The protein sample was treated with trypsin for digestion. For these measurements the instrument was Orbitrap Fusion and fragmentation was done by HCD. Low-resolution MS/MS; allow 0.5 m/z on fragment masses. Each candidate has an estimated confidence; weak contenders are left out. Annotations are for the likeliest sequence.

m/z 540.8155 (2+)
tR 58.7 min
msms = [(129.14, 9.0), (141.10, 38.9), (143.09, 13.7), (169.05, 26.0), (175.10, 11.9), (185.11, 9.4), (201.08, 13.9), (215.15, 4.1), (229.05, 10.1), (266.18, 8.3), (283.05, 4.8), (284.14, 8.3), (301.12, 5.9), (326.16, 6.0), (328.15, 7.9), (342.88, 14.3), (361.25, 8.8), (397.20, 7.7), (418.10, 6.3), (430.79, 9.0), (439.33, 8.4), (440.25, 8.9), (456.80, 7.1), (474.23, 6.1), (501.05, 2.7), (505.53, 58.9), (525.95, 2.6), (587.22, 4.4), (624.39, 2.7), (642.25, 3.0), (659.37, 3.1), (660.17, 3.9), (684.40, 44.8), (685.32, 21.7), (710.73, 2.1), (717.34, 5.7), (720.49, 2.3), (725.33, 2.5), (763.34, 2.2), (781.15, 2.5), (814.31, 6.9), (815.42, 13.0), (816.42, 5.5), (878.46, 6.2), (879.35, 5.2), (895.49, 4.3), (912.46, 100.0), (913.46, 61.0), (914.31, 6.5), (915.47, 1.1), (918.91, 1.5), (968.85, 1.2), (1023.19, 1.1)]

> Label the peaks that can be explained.
141.10 = a2 | 169.05 = b2 | 175.10 = y1 | 266.18 = b3 | 342.88 = y6 2+ | 361.25 = y3 | 397.20 = b4 | 456.80 = y8 2+ | 474.23 = y4 | 505.53 = y9 2+ | 587.22 = y5 | 684.40 = y6 | 685.32 = y6 iso1 | 720.49 = b7 | 815.42 = y7 | 816.42 = y7 iso1 | 878.46 = a9 | 895.49 = y8-NH3 | 912.46 = y8 | 913.46 = y8 iso1

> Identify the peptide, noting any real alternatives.
APPMPLLSVR - high